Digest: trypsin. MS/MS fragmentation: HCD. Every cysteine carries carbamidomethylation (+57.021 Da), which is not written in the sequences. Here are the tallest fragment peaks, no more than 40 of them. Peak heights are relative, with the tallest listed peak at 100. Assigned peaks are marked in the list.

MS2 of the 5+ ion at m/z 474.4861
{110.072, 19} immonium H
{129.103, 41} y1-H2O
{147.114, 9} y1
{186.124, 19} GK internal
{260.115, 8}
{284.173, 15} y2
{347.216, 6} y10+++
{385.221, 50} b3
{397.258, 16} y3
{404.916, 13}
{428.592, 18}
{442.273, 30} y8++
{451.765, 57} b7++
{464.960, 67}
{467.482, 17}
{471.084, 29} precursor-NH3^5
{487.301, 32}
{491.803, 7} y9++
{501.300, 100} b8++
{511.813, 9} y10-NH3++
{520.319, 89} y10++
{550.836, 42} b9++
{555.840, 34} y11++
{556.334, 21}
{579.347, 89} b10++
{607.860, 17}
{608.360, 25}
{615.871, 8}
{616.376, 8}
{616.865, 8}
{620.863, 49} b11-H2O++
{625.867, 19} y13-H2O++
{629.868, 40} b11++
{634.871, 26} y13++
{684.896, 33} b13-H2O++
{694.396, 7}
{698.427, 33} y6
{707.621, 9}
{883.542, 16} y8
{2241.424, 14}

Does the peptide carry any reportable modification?
No, none.

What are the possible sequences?
IRDYRVVVVGTAGVGKSTLLHK 99%